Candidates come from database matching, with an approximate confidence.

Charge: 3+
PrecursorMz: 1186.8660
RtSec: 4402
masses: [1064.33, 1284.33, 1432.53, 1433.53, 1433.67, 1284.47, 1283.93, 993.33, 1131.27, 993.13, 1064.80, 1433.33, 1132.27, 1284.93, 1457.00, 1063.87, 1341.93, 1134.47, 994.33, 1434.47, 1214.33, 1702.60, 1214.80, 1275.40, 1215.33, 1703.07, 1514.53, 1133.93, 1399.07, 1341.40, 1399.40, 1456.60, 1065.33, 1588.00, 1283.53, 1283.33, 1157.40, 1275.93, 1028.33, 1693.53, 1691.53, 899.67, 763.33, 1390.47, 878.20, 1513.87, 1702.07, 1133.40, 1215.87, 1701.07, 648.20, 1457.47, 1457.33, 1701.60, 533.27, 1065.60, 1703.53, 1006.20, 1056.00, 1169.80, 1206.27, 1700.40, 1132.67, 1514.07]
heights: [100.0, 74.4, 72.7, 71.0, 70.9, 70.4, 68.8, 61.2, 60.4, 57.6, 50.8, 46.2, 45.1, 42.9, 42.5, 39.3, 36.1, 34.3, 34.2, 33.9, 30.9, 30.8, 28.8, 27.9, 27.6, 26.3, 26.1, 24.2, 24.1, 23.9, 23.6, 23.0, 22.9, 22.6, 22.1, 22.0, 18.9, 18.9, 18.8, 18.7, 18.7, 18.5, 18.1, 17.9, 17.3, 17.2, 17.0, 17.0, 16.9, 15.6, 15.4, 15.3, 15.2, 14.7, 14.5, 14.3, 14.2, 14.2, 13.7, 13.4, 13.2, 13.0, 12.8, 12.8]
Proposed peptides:
1) (tmtpro)-IDDDDDERENFEITDWDLQNEFNPNR: highly likely
Mods: a TMTpro tag on the N-terminus
Monoisotopic mass: 3557.5780 Da
Mass error: -0.5 ppm
Explained intensity: 35%
Backbone bonds with an ion: 10 of 25
From protein: Tuftelin-interacting protein 11 (TFIP11, Q9UBB9)
Protein positions: 14-39
Species: Homo sapiens
Order taken from the database: I1-D2, E7-T14, L18-E21, F22-R26
Peak annotations: 533.27 (b2); 648.20 (b3); 763.33 (b4); 878.20 (b5); 993.33 (b6); 994.33 (b6 isotope); 1006.20 (b14++); 1064.33 (b15++); 1131.27 (y9); 1132.27 (y9 isotope); 1157.40 (b16++); 1214.33 (b17++); 1283.93 (y20++); 1341.40 (y21++); 1390.47 (b9-NH3); 1399.07 (y22++); 1432.53 (y11); 1457.00 (b21++); 1513.87 (y24++)

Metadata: Organism: Homo sapiens. The study identifies regulators of human primed-to-naïve pluripotent stem cell reprogramming using a genome-wide CRISPR screen. The mass spectrometry part uses qPLEX-RIME to compare chromatin-bound interactors of the PRC1.3 subunit PCGF3 in primed cells, primed cells after 48 hours in 5i/L/A reprogramming medium, naïve cells and primed cells lacking PCGF3/5, multiplexed with TMT 16-plex. The sample: material: pluripotent stem cell chromatin; extract: anti-PCGF3+5 chromatin immunoprecipitation (RIME). Enzyme: trypsin. Mass spectrometer: Orbitrap Fusion Lumos. Fragmentation method: CID. Expect fragment mass errors of up to 0.5 m/z.